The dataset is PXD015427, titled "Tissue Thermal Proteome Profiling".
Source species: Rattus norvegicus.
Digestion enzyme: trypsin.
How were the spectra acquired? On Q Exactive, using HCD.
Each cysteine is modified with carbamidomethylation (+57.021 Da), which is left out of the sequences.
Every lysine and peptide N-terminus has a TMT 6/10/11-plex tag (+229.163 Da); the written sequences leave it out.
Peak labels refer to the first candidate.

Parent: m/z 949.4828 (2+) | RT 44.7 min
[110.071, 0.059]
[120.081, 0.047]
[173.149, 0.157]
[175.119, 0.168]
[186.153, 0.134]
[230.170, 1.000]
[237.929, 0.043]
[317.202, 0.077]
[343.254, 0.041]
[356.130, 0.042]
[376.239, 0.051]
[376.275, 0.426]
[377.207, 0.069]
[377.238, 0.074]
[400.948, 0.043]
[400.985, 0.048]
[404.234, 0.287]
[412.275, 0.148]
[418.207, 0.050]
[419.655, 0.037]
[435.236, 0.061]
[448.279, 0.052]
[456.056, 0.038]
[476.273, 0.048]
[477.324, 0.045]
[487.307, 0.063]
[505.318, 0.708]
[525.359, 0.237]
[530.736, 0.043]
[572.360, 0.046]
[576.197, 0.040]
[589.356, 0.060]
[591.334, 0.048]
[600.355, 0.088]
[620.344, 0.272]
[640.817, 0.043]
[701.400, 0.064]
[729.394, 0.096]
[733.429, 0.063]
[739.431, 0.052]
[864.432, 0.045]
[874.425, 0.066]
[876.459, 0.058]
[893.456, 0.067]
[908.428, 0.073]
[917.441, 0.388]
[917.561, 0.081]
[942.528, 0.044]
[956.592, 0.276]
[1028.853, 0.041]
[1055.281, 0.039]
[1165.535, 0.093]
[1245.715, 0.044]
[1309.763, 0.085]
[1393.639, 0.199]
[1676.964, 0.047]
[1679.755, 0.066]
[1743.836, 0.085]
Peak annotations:
  120.081 imm. F
  230.170 cleaved tag
  317.202 b1
  376.239 a2
  376.275 y1
  404.234 b2
  487.307 y2-H2O
  505.318 y2
  572.360 a4
  600.355 b4
  620.344 y3
  701.400 a5
  729.394 b5
  733.429 y4
  876.459 b6
  893.456 y5
  1165.535 b8
  1393.639 b10
Proposed sequence: SSPVEFECIN(deam)EK
Estimated confidence: confident
Mods: deamidation on N10; Theoretical neutral mass: 1896.9545 Da; Mass error: -1.8 ppm; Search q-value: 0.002; Species: Rattus norvegicus; Neutral mass: 1896.951 Da